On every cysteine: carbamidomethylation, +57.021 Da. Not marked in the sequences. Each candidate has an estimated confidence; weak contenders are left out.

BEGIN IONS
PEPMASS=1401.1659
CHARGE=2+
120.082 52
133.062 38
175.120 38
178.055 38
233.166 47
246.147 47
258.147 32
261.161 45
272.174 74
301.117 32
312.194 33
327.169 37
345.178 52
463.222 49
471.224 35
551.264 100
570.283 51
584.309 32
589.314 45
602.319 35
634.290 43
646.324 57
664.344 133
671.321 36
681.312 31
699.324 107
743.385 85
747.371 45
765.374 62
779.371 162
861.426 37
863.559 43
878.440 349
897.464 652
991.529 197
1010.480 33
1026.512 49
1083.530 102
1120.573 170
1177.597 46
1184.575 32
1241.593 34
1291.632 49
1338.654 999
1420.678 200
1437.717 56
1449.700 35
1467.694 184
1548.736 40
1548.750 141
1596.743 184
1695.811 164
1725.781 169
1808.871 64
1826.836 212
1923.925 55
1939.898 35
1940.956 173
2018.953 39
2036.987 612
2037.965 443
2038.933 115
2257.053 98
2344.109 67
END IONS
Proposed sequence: SSLGLSGYPLTEEEPGTGEPGPGGPYPR
Confidence: 99%
Molecular formula: C123H185N31O44
Calculated monoisotopic mass: 2800.3192 Da
Precursor error: -0.7 ppm
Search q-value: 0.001
Neutral mass: 2800.317 Da
Order not fixed by the main ion series: S1-G4, P20-G21, P22-G23, G24-Y26
What each peak is:
m/z 175.120: y1
m/z 272.174: y2
m/z 589.314: y5
m/z 743.385: y7
m/z 897.464: y9
m/z 1026.512: y10
m/z 1083.530: y11
m/z 1184.575: y12
m/z 1241.593: y13
m/z 1338.654: y14
m/z 1467.694: y15
m/z 1596.743: y16
m/z 1725.781: y17
m/z 1826.836: y18
m/z 1939.898: y19
m/z 2036.987: y20
m/z 2257.053: y22
m/z 2344.109: y23
m/z 345.178: b4
m/z 602.319: b7
m/z 765.374: b8
m/z 1449.700: y15-H2O
m/z 2018.953: y20-H2O
m/z 1010.480: y20-NH3++
m/z 327.169: b4-H2O
m/z 584.309: b7-H2O
m/z 747.371: b8-H2O
m/z 258.147: internal SLG
m/z 312.194: internal PLT
m/z 570.283: internal PLTEE
m/z 699.324: internal PLTEEE

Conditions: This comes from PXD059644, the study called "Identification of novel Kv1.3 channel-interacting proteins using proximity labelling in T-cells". Organism(s): Homo sapiens. Sample details: strain: Jurkat clone E6-1; material: cells; medium: RPMI-1640 with 10% FBS. Digestion: trypsin. The data come from Q Exactive. Charge deconvolution was applied to those fragments whose charge was readable.